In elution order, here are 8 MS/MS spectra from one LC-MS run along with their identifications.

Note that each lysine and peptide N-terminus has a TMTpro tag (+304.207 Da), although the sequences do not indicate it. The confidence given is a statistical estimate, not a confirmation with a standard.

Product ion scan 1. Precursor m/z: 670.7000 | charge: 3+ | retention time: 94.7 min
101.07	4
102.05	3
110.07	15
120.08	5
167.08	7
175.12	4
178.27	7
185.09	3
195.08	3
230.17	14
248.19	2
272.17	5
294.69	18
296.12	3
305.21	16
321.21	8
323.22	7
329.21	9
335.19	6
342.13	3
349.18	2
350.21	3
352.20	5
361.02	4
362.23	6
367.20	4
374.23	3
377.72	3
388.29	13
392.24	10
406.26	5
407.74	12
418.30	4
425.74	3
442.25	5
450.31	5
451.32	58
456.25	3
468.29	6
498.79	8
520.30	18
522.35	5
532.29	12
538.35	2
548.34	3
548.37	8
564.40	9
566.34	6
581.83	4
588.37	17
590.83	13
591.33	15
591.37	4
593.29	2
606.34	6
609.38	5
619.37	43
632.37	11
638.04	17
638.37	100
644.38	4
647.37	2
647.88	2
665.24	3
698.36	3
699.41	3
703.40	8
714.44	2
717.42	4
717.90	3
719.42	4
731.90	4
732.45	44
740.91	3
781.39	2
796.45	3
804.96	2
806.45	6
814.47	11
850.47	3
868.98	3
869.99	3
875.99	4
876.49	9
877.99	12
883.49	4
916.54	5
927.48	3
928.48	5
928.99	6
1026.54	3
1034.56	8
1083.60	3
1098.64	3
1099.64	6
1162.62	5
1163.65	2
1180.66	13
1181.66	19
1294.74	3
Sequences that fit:
#1 SQVLPSLS(ph)PEHK (prob. 0.99)
Assignments: 451.32: y1, 588.37: y2, 294.69: y2 2+, 717.42: y3, 814.47: y4, 407.74: y4 2+, 392.24: b1, 520.30: b2, 619.37: b3, 732.45: b4, 916.54: b6, 699.41: y3-H2O, 350.21: y3-H2O 2+, 796.45: y4-H2O, 883.49: y5-H3PO4, 442.25: y5-H3PO4 2+, 498.79: y6-H3PO4 2+, 1083.60: y7-H3PO4, 1180.66: y8-H3PO4, 590.83: y8-H3PO4 2+, 647.37: y9-H3PO4 2+, 714.44: b4-H2O, 1098.64: b8-H3PO4, 591.37: a3, 638.04: precursor-H3PO4 3+, 167.08: internal PS-H2O, 185.09: internal PS, 101.07: Imm-Q, 102.05: Imm-E, 110.07: Imm-H, 305.21: tag ion, 591.33: y8-H3PO4 2+ 13C, 647.88: y9-H3PO4 2+ 13C, 1181.66: y8-H3PO4 13C

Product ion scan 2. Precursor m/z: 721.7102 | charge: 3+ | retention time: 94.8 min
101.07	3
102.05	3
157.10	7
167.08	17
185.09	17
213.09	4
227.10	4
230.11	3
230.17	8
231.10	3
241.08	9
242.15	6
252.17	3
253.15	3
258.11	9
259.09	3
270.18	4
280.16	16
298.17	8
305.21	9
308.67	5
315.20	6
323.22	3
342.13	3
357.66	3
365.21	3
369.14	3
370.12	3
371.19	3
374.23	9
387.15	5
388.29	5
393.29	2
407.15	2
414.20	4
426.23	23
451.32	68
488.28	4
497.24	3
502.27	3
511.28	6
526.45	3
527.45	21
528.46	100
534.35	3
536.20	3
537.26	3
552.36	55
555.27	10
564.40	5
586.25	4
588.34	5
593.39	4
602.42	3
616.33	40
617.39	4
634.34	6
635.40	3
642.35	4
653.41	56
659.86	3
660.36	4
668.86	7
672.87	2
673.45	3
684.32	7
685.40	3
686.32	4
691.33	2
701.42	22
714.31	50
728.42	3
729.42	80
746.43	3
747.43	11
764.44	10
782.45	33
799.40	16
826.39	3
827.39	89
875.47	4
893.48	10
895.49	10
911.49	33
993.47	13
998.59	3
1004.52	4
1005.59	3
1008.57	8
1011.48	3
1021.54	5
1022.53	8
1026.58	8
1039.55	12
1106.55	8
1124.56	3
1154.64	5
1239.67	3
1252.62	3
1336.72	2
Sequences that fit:
#1 S(ph)GGQLPSLQEETTK (prob. 0.98)
Assignments: 451.32: y1, 552.36: y2, 653.41: y3, 782.45: y4, 911.49: y5, 1039.55: y6, 1239.67: y8, 1336.72: y9, 668.86: y9 2+, 586.25: b3, 714.31: b4, 827.39: b5, 1011.48: b7, 1124.56: b8, 1252.62: b9, 534.35: y2-H2O, 635.40: y3-H2O, 764.44: y4-H2O, 893.48: y5-H2O, 1021.54: y6-H2O, 1022.53: y6-NH3, 511.28: y6-H2O 2+, 659.86: y9-H2O 2+, 660.36: y9-NH3 2+, 488.28: b3-H3PO4, 616.33: b4-H3PO4, 729.42: b5-H3PO4, 993.47: b7-H2O, 1026.58: b8-H3PO4, 1106.55: b8-H2O, 1154.64: b9-H3PO4, 686.32: a4, 799.40: a5, 157.10: internal PS-CO, 167.08: internal PS-H2O, 185.09: internal PS, 213.09: internal ET-H2O, 230.11: internal QE-CO, 231.10: internal ET, 241.08: internal EE-H2O, 242.15: internal QL, 258.11: internal QE, 259.09: internal EE, 280.16: internal LPS-H2O, 298.17: internal LPS, 369.14: internal QEE-H2O, 371.19: internal LQE, 387.15: internal QEE, 426.23: internal QLPS, 555.27: internal PSLQE, 684.32: internal PSLQEE, 101.07: Imm-Q, 102.05: Imm-E, 305.21: tag ion

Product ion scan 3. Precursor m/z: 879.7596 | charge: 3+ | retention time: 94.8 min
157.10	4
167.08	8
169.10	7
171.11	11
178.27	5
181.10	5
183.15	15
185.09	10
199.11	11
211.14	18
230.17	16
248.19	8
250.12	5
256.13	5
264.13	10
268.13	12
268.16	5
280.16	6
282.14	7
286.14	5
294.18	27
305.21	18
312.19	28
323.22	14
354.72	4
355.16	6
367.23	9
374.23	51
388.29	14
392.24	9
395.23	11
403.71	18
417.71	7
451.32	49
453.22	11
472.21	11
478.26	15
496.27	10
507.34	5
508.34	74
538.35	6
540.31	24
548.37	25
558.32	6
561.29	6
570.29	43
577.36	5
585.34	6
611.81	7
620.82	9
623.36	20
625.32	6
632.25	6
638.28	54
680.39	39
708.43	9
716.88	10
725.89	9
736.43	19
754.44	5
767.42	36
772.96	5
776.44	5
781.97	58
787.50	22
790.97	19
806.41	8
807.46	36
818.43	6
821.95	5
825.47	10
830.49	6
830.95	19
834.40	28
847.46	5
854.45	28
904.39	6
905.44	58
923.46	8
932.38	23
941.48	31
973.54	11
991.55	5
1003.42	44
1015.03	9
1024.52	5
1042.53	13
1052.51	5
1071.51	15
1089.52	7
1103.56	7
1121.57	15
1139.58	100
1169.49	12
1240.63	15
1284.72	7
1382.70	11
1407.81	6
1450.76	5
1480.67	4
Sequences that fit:
#1 S(ph)PS(ph)PVAPSPLTPTSSSGDGK (prob. 0.98)
Assignments: 451.32: y1, 508.34: y2, 623.36: y3, 312.19: y3 2+, 680.39: y4, 767.42: y5, 854.45: y6, 941.48: y7, 1042.53: y8, 1139.58: y9, 570.29: y9 2+, 1240.63: y10, 620.82: y10 2+, 1450.76: y12, 725.89: y12 2+, 472.21: b1, 932.38: b5, 1003.42: b6, 923.46: y7-H2O, 1024.52: y8-H2O, 1121.57: y9-H2O, 561.29: y9-H2O 2+, 611.81: y10-H2O 2+, 716.88: y12-H2O 2+, 638.28: b3-H3PO4, 834.40: b5-H3PO4, 905.44: b6-H3PO4, 1089.52: b8-H3PO4, 1169.49: b8-H2O, 1480.67: b11-H2O, 904.39: a5, 157.10: internal PS-CO, 167.08: internal PS-H2O, 169.10: internal AP, 171.11: internal VA, 181.10: internal TP-H2O, 183.15: internal PL-CO, 185.09: internal PS, 199.11: internal TP, 211.14: internal PL, 256.13: internal APS, 264.13: internal PSP-H2O, 268.13: internal PTS-H2O, 268.16: internal PVA, 282.14: internal PSP, 286.14: internal PTS, 395.23: internal PSPL, 496.27: internal PSPLT, 305.21: tag ion

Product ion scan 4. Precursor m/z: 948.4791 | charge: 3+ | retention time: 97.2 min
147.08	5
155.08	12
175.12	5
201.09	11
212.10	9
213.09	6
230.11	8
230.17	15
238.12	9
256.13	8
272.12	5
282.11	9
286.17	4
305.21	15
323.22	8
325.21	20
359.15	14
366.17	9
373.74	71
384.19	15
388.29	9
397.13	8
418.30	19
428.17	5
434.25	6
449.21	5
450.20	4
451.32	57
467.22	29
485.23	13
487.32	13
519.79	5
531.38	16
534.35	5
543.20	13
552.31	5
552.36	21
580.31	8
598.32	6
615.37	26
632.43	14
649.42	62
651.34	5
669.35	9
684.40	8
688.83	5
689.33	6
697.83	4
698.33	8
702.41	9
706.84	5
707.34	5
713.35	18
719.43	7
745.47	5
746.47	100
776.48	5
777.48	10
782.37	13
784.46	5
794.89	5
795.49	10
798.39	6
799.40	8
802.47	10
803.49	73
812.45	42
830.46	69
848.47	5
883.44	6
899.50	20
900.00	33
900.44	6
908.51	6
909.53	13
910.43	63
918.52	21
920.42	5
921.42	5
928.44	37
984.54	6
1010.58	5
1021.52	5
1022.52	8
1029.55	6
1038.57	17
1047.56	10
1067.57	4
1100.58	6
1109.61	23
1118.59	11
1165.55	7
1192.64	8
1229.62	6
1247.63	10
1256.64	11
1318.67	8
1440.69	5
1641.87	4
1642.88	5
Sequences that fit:
#1 S(ph)LQSQPGTQTLAEAEDGPPTK (prob. 0.85)
Assignments: 451.32: y1, 552.36: y2, 649.42: y3, 325.21: y3 2+, 746.47: y4, 373.74: y4 2+, 803.49: y5, 918.52: y6, 1047.56: y7, 1118.59: y8, 1247.63: y9, 1318.67: y10, 1022.52: y17 2+, 713.35: b3, 928.44: b5, 534.35: y2-H2O, 1029.55: y7-H2O, 1100.58: y8-H2O, 1229.62: y9-H2O, 487.32: b2-H3PO4, 615.37: b3-H3PO4, 702.41: b4-H3PO4, 782.37: b4-H2O, 830.46: b5-H3PO4, 910.43: b5-H2O, 984.54: b7-H3PO4, 1165.55: b8-H2O, 900.44: a5, 155.08: internal PG, 201.09: internal AE, 212.10: internal TQ-H2O, 230.11: internal TQ, 238.12: internal PGT-H2O, 256.13: internal PGT, 272.12: internal AEA, 286.17: internal TLA, 384.19: internal QPGT, 485.23: internal PGTQT, 598.32: internal PGTQTL, 305.21: tag ion

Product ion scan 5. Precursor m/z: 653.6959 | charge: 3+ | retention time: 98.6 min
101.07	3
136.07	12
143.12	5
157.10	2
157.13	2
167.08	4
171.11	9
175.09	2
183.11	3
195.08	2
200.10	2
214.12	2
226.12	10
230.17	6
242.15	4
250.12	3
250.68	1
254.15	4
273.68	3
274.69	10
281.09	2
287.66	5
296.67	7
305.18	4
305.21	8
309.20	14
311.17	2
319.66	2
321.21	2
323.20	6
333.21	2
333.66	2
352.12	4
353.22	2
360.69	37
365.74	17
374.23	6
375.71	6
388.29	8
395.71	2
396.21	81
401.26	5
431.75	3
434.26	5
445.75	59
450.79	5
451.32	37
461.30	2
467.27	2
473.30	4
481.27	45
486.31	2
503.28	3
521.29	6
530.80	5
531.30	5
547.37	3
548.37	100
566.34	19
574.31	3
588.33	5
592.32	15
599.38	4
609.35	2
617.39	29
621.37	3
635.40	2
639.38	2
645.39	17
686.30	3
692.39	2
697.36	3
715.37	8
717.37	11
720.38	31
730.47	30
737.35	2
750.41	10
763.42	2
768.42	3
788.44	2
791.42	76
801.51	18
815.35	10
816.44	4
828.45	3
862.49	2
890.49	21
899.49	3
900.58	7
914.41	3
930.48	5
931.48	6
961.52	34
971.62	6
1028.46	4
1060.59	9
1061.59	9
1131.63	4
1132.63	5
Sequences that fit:
#1 ESAQAVAVALS(ph)PK (prob. 0.99)
Assignments: 451.32: y1, 548.37: y2, 274.69: y2 2+, 715.37: y3, 828.45: y4, 899.49: y5, 434.26: b1, 521.29: b2, 592.32: b3, 720.38: b4, 791.42: b5, 890.49: b6, 961.52: b7, 1060.59: b8, 1131.63: b9, 617.39: y3-H3PO4, 697.36: y3-H2O, 309.20: y3-H3PO4 2+, 730.47: y4-H3PO4, 365.74: y4-H3PO4 2+, 801.51: y5-H3PO4, 401.26: y5-H3PO4 2+, 900.58: y6-H3PO4, 450.79: y6-H3PO4 2+, 971.62: y7-H3PO4, 486.31: y7-H3PO4 2+, 503.28: b2-H2O, 574.31: b3-H2O, 692.39: a4, 763.42: a5, 862.49: a6, 143.12: internal AV-CO, 171.11: internal AV, 200.10: internal AQ, 242.15: internal AVA, 281.09: internal LS(ph), 352.12: internal ALS(ph), 101.07: Imm-Q, 305.21: tag ion, 1061.59: b8 13C, 1132.63: b9 13C

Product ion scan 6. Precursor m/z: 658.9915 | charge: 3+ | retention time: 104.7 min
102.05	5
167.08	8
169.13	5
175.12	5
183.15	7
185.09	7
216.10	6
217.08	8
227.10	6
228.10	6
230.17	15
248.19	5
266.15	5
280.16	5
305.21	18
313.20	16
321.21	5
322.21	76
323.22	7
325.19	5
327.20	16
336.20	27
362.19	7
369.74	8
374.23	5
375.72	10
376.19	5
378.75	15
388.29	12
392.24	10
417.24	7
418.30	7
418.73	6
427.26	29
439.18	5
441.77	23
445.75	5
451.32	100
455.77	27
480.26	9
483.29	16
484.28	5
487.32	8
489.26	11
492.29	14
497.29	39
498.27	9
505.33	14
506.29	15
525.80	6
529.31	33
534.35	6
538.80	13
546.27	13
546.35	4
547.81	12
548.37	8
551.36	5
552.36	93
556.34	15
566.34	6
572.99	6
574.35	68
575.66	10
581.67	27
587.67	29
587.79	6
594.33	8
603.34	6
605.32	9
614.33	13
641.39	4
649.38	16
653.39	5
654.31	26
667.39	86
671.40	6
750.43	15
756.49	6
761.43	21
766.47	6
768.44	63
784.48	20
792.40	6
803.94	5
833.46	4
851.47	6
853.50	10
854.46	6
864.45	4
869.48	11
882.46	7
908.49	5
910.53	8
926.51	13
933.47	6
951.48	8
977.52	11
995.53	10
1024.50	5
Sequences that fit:
#1 SLS(ph)PLS(ph)GTTDTK (prob. 0.95)
Assignments: 451.32: y1, 552.36: y2, 667.39: y3, 768.44: y4, 869.48: y5, 926.51: y6, 392.24: b1, 505.33: b2, 882.46: b5, 534.35: y2-H2O, 649.38: y3-H2O, 325.19: y3-H2O 2+, 750.43: y4-H2O, 375.72: y4-H2O 2+, 851.47: y5-H2O, 908.49: y6-H2O, 995.53: y7-H3PO4, 498.27: y7-H3PO4 2+, 603.34: y9-H3PO4 2+, 487.32: b2-H2O, 574.35: b3-H3PO4, 654.31: b3-H2O, 671.40: b4-H3PO4, 784.48: b5-H3PO4, 864.45: b5-H2O, 951.48: b6-H3PO4, 854.46: a5, 217.08: internal TD, 305.21: tag ion

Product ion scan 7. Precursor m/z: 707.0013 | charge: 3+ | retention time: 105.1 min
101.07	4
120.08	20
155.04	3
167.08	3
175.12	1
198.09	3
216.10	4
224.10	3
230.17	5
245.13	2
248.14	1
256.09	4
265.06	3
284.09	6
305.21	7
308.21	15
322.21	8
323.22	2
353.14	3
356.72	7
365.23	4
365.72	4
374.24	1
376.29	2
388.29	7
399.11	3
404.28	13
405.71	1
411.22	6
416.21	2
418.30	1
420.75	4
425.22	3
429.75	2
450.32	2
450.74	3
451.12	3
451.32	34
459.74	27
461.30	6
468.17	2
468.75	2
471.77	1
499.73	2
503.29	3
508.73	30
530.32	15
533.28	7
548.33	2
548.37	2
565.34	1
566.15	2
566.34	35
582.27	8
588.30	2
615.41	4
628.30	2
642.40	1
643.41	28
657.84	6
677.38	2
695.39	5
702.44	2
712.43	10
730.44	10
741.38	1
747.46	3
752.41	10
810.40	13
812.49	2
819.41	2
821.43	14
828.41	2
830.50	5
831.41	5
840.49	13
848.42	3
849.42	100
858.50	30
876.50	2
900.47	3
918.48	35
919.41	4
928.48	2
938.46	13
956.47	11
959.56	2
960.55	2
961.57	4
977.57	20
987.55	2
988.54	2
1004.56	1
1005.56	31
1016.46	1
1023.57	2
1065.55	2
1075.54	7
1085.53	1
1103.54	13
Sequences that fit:
#1 VGS(ph)LSQFPS(ph)GEDK (prob. 0.99)
Assignments: 451.32: y1, 566.34: y2, 695.39: y3, 752.41: y4, 919.41: y5, 1016.46: y6, 508.73: y6 2+, 582.27: y7 2+, 404.28: b1, 461.30: b2, 628.30: b3, 741.38: b4, 828.41: b5, 956.47: b6, 1103.54: b7, 548.33: y2-H2O, 677.38: y3-H2O, 821.43: y5-H3PO4, 411.22: y5-H3PO4 2+, 918.48: y6-H3PO4, 459.74: y6-H3PO4 2+, 499.73: y6-H2O 2+, 1065.55: y7-H3PO4, 533.28: y7-H3PO4 2+, 530.32: b3-H3PO4, 643.41: b4-H3PO4, 730.44: b5-H3PO4, 810.40: b5-H2O, 858.50: b6-H3PO4, 938.46: b6-H2O, 1005.56: b7-H3PO4, 1085.53: b7-H2O, 376.29: a1, 928.48: a6, 1075.54: a7, 198.09: internal SQ-H2O, 216.10: internal SQ, 245.13: internal FP, 265.06: internal PS(ph), 451.12: internal PS(ph)GE, 566.15: internal PS(ph)GED, 101.07: Imm-Q, 120.08: Imm-F, 305.21: tag ion

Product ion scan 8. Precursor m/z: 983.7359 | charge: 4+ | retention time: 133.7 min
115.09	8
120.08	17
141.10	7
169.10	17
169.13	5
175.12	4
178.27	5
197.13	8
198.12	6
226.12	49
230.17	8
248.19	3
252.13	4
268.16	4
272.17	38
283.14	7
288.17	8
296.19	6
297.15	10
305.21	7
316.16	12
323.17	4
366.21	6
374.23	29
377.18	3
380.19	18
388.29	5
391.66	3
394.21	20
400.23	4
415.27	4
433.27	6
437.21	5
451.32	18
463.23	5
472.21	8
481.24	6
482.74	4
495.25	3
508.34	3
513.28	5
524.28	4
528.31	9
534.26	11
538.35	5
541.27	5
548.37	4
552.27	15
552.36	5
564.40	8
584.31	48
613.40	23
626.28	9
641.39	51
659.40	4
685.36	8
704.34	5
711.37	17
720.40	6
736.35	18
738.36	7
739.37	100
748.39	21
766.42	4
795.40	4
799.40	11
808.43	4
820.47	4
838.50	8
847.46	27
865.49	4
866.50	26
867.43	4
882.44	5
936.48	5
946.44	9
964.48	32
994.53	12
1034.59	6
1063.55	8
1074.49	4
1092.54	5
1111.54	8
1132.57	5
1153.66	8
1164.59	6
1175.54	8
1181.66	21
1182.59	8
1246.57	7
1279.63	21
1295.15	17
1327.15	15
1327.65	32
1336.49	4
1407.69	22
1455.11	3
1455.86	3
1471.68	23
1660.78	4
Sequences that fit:
#1 S(ph)PGLPQPAFPPGQTAPVVFSTPQATQM(ox)NTPSQPR (prob. 0.99)
Assignments: 175.12: y1, 272.17: y2, 400.23: y3, 584.31: y5, 685.36: y6, 799.40: y7, 946.44: y8, 1074.49: y9, 1175.54: y10, 1246.57: y11, 1471.68: y13, 736.35: y13 2+, 1327.15: y25 2+, 472.21: b1, 626.28: b3, 739.37: b4, 964.48: b6, 1132.57: b8, 1279.63: b9, 882.44: y8-CH4SO, 1111.54: y10-CH4SO, 1407.69: y13-CH4SO, 704.34: y13-CH4SO 2+, 1295.15: y25-CH4SO 2+, 528.31: b3-H3PO4, 641.39: b4-H3PO4, 866.50: b6-H3PO4, 1034.59: b8-H3PO4, 1181.66: b9-H3PO4, 711.37: a4, 936.48: a6, 141.10: internal PA-CO, 169.10: internal PA, 169.13: internal PV-CO, 197.13: internal PV, 198.12: internal PQ-CO, 226.12: internal PQ, 252.13: internal PPG, 268.16: internal PGL, 283.14: internal PGQ, 296.19: internal PVV, 297.15: internal QPA, 316.16: internal PAF, 323.17: internal PQP, 380.19: internal PPGQ, 394.21: internal PQPA, 481.24: internal PPGQT, 541.27: internal PQPAF, 552.27: internal PPGQTA, 120.08: Imm-F, 305.21: tag ion, 1327.65: y25 2+ 13C

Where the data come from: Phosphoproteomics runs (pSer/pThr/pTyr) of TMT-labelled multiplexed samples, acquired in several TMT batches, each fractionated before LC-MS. Recorded for this sample: fraction: 5. Proteins were subjected to digestion with trypsin. MS/MS fragmentation: HCD.